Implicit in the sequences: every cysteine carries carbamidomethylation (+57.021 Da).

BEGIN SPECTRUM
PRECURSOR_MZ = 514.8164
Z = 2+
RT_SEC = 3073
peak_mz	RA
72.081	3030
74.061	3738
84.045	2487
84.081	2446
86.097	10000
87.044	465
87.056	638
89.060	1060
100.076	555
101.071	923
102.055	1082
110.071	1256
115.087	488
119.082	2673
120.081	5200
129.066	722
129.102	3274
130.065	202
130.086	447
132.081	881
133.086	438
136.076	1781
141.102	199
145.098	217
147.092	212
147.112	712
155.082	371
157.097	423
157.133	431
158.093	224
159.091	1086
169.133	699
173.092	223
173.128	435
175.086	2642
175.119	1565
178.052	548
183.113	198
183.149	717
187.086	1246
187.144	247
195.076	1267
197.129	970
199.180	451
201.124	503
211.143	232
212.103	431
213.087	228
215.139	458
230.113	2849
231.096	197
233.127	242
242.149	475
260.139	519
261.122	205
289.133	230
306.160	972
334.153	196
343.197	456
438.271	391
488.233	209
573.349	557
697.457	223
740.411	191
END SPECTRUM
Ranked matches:
1) TQLLWLVR, 90%
Formula: C49H81N13O11
Precursor error: +0.4 ppm
Explained intensity: 41%
Bond coverage: 4 of 7
Observed mass: 1027.618 Da
Peaks accounted for: L/I immonium = 86.10; a1 = 74.06; V immonium = 72.08; b2 = 230.11; Q-NH3 immonium = 84.05; y1 = 175.12; W immonium = 159.09; Q immonium = 101.07; y4 = 573.35; b3 = 343.20; b2-H2O = 212.10; b4-H2O = 438.27; b2-NH3 = 213.09; y1-NH3 = 158.09

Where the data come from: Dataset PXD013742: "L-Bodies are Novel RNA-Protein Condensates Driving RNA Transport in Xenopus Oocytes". Sample: Xenopus laevis. The study isolates L-bodies, RNA-protein condensates involved in RNA localization in Xenopus oocytes, and characterizes their proteome. Cross-linked stage II oocyte lysate was separated by size-exclusion chromatography, and void-volume fraction pools were immunoprecipitated with antibodies against an hnRNP protein or Staufen, or with control IgG, for LC-MS/MS. Conditions of this sample: material: oocyte lysate, cross-linked, size-exclusion void-volume fractions; time: stage II oocyte. The protease used was trypsin. The spectra were recorded on Q Exactive.